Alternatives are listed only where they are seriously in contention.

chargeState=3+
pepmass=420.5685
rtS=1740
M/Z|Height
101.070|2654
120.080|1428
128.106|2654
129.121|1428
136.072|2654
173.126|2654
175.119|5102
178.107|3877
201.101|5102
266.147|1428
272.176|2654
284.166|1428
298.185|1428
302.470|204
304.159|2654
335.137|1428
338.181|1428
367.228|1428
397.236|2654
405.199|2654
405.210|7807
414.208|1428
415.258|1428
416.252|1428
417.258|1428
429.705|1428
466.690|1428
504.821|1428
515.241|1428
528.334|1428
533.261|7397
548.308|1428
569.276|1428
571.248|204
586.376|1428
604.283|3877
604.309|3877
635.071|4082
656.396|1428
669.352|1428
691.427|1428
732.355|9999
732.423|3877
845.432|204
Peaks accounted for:
175.119 y1 +R
304.159 y2 +E
405.210 y3 +T
533.261 y4 +Q
604.309 y5 +A
338.181 y6^2 +A
732.355 y7 +G
845.432 y8 +I
415.258 b4
528.334 b5 +I
656.396 b7 +GA
515.241 y4-H2O
414.208 y8-H2O^2
284.166 b3-H2O
397.236 b4-H2O
173.126 a2
101.070 imm Q
Top hit: VTTLIGAAQTER
Assignment confidence: 99%
Runners-up: -
Molecular formula: C53H94N16O19 | Monoisotopic mass: 1258.6881 Da | Precursor mass error: -3.5 ppm | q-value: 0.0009 | Neutral mass: 1258.684 Da | Residues the ladder does not order: V1-L4

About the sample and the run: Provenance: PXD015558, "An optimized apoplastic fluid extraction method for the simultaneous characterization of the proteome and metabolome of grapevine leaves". organism=Vitis vinifera. Sample details: material: leaf apoplastic fluid; extract: apoplastic proteins, methanol/ammonium acetate precipitated, in-gel trypsin digest. Digested with trypsin. Instrument of acquisition: TripleTOF 6600.